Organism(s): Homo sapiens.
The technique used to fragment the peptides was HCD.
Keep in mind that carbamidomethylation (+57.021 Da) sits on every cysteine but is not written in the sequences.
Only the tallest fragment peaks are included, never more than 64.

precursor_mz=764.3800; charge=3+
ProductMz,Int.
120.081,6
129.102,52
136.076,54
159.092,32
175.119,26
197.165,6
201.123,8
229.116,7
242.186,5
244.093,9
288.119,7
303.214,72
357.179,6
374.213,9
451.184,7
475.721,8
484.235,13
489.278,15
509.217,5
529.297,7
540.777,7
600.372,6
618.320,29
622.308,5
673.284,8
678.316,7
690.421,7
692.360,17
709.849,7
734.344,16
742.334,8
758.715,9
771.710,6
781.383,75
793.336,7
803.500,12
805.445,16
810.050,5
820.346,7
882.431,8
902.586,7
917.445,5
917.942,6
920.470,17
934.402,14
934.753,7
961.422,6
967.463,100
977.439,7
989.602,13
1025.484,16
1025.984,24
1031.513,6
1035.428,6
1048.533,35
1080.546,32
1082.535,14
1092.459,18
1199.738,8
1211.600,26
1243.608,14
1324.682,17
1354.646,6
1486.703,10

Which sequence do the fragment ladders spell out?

A neutral mass of 2290.118 Da follows from the precursor at m/z 764.3800 with charge 3+.

y series, C-terminal end first, starting from the mass of water plus a proton (19.018):
y1 175.119: +156.101 = R
y2 303.214: +128.095 = K
y ion 489.278: +186.064 = a gap, perhaps W, or A + D, or E + G
y ion 618.320: +129.042 = E
y ion 781.383: +163.063 = Y
y ion 967.463: +186.080 = W
y ion 1080.546: +113.083 = L/I
y ion 1243.608: +163.062 = Y
y ion 1486.703: +243.095 = a gap, perhaps D + Q, or E + N, or G + W
Gap between the last y ion and the whole peptide (MH+): 804.42 = a gap of unknown composition

With a proton (1.007) as the starting point, the b ladder from the N-terminus reads:
b2 242.186: +241.179 = a gap, perhaps K + L/I
b ion 529.297: +287.111 = a gap, perhaps T + W
b ion 692.360: +163.063 = Y
b ion 805.445: +113.085 = L/I
b ion 920.470: +115.025 = D
b ion 1048.533: +128.063 = Q
b ion 1211.600: +163.067 = Y
b ion 1324.682: +113.082 = L/I

From these steps alone: [241.179 Da][287.111 Da]YLDQYLWYE[186.064 Da]KR. Read L as L or I.

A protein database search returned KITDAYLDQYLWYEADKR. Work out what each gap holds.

241.179 = KI (calculated 241.179)
287.111 = TDA (calculated 287.112)
186.064 = AD (calculated 186.064)
Peptide mass: 2290.127 Da (calculated).

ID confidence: 99%
Fragment annotation:
Y immonium 136.076
W immonium 159.092
y1 175.119
internal-LD-CO 201.123
internal-LD 229.116
b2 242.186
internal-DQ 244.093
internal-TDA 288.119
y2 303.214
internal-LDQ 357.179
internal-TDAY 451.184
y7-NH3++ 475.721
y7++ 484.235
y4 489.278
b5 529.297
y8++ 540.777
y5 618.320
y9++ 622.308
b6 692.360
y6 781.383
b7 805.445
y14++ 917.445
y14++ isotope 917.942
b8 920.470
y7 967.463
y16++ 1025.484
y16++ isotope 1025.984
b9-NH3 1031.513
b9 1048.533
y8 1080.546
b10 1211.600
y9 1243.608
b11 1324.682
y10-NH3 1354.646
y11 1486.703